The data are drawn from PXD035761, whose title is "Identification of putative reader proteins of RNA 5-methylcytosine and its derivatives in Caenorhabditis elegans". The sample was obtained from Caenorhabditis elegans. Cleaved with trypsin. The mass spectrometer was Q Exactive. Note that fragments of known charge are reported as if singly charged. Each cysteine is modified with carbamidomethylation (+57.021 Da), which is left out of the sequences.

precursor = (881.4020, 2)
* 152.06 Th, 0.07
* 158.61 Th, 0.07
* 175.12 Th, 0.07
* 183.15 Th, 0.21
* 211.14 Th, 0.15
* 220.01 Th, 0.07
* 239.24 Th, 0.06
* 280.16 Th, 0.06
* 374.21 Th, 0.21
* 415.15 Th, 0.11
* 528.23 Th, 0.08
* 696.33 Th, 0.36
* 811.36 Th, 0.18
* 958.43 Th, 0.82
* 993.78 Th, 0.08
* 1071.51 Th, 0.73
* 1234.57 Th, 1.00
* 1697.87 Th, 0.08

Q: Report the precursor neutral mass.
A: With 1.00728 as the proton mass, (m/z − 1.00728) × 2 = 1760.789 Da.

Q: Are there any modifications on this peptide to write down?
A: No reportable modification.

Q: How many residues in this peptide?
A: Its length is 15 residues.

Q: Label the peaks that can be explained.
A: 1234.57 y10, 958.43 y8, 1071.51 y9, 696.33 y6, 183.15 internal PL-CO, 374.21 internal PLY, 811.36 y7, 211.14 internal PL, 415.15 b4, 528.23 b5, 175.12 y1

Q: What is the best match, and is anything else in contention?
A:
  DDSPLYIFDSSFAER | 99%

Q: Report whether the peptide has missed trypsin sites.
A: None were missed.